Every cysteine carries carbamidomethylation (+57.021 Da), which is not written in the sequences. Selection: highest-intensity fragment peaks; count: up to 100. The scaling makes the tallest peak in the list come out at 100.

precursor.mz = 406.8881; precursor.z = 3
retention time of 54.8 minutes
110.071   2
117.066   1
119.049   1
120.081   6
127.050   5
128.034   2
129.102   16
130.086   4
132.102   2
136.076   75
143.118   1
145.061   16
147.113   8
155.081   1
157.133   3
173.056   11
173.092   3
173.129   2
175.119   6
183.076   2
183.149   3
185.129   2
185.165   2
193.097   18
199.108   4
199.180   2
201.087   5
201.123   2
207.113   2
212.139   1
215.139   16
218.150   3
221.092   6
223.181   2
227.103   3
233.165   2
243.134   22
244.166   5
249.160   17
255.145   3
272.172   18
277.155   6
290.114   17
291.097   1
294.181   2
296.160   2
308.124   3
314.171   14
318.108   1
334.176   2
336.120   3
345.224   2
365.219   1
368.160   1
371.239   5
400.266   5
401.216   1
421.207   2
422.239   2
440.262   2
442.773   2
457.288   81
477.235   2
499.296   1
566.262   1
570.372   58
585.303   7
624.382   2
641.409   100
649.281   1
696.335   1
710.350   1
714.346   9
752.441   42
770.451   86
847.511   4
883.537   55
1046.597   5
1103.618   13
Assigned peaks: Imm-Y 136.076, a2 145.061, int AL-28 157.133, b2 173.056, int EA-28 173.092, y1 175.119, int EA-18 183.076, int AL 185.129, int GY-28 193.097, int EA 201.087, int LE-28 215.139, int GY 221.092, int LE 243.134, int YL-28 249.160, y2-17 255.145, y2 272.172, int YL 277.155, int LEA-18 296.160, a3 308.124, int LEA 314.171, b3-18 318.108, int GYL 334.176, b3 336.120, y3 400.266, parent-17^3 401.216, y4-17 440.262, y4 457.288, int YLEA 477.235, y5 570.372, y6-17 624.382, y6 641.409, b6 649.281, y7-18 752.441, y7 770.451, y8 883.537, y9 1046.597, y10 1103.618
Proposed sequence: N(deam)GYLEALGKPR
Match confidence: 95%
Elemental formula: C54H87N15O17
Precursor mass error: +1.7 ppm
Matched intensity: 83%
Bond coverage: 10 of 10
Order taken from the database: none

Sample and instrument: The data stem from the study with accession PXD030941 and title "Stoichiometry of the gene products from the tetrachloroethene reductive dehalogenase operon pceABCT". Proteins were digested with trypsin. MS/MS acquired on Orbitrap Exploris 480.